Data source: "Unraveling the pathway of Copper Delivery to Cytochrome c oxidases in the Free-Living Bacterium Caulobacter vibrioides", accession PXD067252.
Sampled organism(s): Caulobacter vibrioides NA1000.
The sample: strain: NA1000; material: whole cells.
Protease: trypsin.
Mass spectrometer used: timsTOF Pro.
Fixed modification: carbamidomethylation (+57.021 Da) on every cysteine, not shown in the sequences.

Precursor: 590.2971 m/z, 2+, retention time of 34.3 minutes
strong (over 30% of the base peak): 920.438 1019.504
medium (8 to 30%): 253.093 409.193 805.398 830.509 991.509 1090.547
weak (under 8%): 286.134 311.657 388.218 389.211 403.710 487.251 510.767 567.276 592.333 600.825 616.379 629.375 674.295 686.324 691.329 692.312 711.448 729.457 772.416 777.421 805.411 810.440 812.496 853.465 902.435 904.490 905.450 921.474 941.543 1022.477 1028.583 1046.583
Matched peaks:
b2 +DH: 253.093
b3 +R: 409.193
b6 +PWL: 805.411
b7 +D: 920.438
b8 +V: 1019.504
b9 +A: 1090.547
b7-H2O: 902.435
a6: 777.421
a8: 991.509
Top hit: DHRPWLDVAA
Confidence: 0.98
Molecular formula: C53H78N16O15; Precursor mass error: -3.1 ppm; Backbone bonds with an ion: 6 of 9; Species: Caulobacter vibrioides; Observed mass: 1178.580 Da; Termini: one end was not made by the enzyme; Order taken from the database: D1-H2, P4-L6